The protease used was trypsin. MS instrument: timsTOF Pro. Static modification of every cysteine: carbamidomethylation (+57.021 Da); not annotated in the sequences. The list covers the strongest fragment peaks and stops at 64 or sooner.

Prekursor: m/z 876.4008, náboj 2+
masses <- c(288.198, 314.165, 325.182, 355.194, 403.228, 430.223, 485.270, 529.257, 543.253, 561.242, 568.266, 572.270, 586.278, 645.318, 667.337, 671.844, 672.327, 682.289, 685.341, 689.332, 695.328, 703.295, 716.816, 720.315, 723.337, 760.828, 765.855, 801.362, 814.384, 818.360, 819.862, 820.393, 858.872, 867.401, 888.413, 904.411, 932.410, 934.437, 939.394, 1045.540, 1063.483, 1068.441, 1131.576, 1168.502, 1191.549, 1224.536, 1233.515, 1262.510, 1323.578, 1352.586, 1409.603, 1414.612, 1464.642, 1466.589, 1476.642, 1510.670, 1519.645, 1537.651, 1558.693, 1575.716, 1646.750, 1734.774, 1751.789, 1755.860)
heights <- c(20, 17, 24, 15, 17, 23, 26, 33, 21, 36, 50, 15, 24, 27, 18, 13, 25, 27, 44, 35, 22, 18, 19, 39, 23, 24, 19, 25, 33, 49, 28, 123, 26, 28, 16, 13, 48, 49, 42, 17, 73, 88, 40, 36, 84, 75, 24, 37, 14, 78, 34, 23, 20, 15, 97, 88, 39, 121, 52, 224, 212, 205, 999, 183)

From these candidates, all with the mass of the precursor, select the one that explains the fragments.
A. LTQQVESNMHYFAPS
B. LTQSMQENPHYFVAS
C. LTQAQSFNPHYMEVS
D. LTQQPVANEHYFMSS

The answer is B, LTQSMQENPHYFVAS. In terms of matched b and y ions, the counts are 4 for A, 16 for B, 4 for C and 4 for D.

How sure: firm
Explained peaks: y5 = 586.278, y6 = 723.337, y7 = 820.393, y8 = 934.437, y9 = 1063.483, y10 = 1191.549, y12 = 1409.603, y13 = 1537.651, y14 2+ = 819.862, b4 = 430.223, b6 = 689.332, b7 = 818.360, b8 = 932.410, b12 = 1476.642, b13 = 1575.716, b14 = 1646.750, y5-H2O = 568.266, y13-H2O = 1519.645, y13-NH3 2+ = 760.828, b3-H2O = 325.182, b5-H2O = 543.253, b13-NH3 = 1558.693, a8 = 904.411, precursor-H2O 2+ = 867.401, precursor = 1751.789